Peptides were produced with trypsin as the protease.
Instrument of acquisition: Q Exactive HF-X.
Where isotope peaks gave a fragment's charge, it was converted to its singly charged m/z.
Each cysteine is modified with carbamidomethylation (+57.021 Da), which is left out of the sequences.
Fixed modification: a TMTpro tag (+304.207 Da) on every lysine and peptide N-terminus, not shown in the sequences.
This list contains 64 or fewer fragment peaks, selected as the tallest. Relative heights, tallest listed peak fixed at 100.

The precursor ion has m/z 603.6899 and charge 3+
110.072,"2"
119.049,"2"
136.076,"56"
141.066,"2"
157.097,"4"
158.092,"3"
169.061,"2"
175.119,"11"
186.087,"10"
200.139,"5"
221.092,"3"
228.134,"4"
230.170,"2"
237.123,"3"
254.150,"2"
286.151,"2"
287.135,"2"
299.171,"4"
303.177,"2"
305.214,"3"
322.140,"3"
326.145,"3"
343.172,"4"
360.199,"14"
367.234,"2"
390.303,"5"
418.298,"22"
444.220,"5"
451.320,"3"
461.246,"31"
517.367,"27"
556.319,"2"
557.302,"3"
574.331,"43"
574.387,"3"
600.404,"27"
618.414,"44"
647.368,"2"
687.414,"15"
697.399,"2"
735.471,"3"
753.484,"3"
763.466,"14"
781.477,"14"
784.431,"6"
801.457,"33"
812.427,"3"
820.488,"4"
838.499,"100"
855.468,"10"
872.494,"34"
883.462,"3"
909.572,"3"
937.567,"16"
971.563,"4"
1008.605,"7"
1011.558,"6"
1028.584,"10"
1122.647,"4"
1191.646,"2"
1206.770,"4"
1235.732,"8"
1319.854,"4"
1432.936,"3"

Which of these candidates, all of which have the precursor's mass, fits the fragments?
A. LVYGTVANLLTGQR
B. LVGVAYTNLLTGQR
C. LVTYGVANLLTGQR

Option C. In terms of matched b and y ions, the counts are 16 for A, 13 for B and 20 for C.

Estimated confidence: very high, 99%
Fragment assignments: 838.499: b5, 136.076: immonium Y, 618.414: b3, 574.331: y5, 872.494: y8, 801.457: y7, 461.246: y4, 517.367: b2, 600.404: b3-H2O, 418.298: b1, 937.567: b6, 687.414: y6, 781.477: b4, 763.466: b4-H2O, 360.199: y3, 175.119: y1, 855.468: y8-NH3, 1028.584: y10, 186.087: AN internal, 1235.732: b9, 1008.605: b7, 784.431: y7-NH3, 1011.558: y10-NH3, 200.139: NL-CO internal, 444.220: y4-NH3, 390.303: a1, 1122.647: b8, 820.488: b5-H2O, 299.171: ANL internal, 343.172: y3-NH3, 971.563: y9, 157.097: GV internal, 228.134: NL internal, 305.214: whole tag, 221.092: YG internal, 909.572: a6, 753.484: a4, 557.302: y5-NH3, 322.140: TYG internal, 158.092: y1-NH3, 286.151: y2-NH3, 303.177: y2, 1191.646: y11, 556.319: y5-H2O, 287.135: TGQ internal